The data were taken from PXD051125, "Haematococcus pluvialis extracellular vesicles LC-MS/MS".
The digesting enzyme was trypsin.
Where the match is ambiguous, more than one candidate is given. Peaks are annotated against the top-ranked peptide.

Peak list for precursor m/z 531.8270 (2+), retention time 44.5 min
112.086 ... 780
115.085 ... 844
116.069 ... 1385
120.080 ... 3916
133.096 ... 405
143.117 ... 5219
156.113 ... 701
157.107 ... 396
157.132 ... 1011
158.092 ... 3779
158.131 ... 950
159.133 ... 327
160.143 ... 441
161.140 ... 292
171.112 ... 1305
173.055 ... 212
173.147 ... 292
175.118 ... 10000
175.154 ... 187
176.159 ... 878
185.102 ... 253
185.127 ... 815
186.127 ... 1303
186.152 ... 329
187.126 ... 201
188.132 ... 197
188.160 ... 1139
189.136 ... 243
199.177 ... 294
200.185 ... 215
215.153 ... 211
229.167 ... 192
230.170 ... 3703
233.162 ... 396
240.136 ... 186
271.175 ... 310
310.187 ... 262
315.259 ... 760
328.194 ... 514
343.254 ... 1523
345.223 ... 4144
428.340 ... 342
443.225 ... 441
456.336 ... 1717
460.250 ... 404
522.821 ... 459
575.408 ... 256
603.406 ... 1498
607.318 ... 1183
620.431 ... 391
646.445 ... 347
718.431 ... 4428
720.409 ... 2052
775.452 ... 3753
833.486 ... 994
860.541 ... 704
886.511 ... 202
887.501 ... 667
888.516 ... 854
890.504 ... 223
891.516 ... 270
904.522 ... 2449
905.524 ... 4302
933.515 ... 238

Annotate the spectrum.
imm(R-NH3) (112.086); imm(F) (120.080); internal GI-CO (143.117); y1-H2O (157.107); y1-NH3 (158.092); internal GI (171.112); internal DG (173.055); y1 (175.118); whole tag (230.170); y2-NH3 (271.175); a1 (315.259); y3-NH3 (328.194); b1 (343.254); y3 (345.223); a2 (428.340); y4-NH3 (443.225); b2 (456.336); y4 (460.250); p-H2O++ (522.821); a3 (575.408); b3 (603.406); y5 (607.318); b4 (718.431); b5 (775.452)

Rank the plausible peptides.
[TMT6plex]-LLFDGIR, firm

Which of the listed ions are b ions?
b1, b2, b3, b4 and b5.

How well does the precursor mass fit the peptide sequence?
A theoretical m/z of 531.8291 puts the error at -3.9 ppm.

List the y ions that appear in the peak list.
y1, y3, y4 and y5.

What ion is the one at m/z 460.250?
m/z 460.250 is assigned as y4, that is, the last 4 residues (DGIR), charge 1+.